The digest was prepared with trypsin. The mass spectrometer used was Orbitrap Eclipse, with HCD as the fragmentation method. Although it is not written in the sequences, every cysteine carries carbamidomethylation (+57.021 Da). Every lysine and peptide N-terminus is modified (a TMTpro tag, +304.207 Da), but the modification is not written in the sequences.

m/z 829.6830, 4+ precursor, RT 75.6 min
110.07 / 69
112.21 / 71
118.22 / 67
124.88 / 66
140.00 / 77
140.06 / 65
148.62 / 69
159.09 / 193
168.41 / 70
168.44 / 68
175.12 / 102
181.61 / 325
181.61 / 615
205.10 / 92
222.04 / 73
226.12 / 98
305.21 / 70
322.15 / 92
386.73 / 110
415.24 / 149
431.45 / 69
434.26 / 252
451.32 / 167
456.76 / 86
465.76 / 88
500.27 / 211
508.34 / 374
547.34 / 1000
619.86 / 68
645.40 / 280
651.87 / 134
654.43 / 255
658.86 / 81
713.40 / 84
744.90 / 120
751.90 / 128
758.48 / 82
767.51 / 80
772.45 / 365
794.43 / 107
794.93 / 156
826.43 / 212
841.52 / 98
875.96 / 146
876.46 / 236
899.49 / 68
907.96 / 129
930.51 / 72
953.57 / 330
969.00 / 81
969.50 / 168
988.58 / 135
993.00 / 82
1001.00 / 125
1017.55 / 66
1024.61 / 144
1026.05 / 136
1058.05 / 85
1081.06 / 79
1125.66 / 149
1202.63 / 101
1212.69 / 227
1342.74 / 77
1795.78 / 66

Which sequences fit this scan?
ELPQGTSGQLWYYGEHLFM[Oxidation]LHGK
Probability: 99%

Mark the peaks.
mz,ion
451.32,y1+
508.34,y2+
645.40,y3+
758.48,y4+
651.87,y8++
744.90,y10++
826.43,y11++
907.96,y12++
1001.00,y13++
434.26,b1+
547.34,b2+
772.45,b4+
930.51,b6+
1017.55,b7+
1202.63,b9+
841.52,y5-CH4SO+
988.58,y6-CH4SO+
619.86,y8-CH4SO++
794.43,y11-CH4SO++
875.96,y12-CH4SO++
969.00,y13-CH4SO++
110.07,imm H
159.09,imm W
305.21,tag ion
794.93,y11-CH4SO++ isotope
876.46,y12-CH4SO++ isotope
969.50,y13-CH4SO++ isotope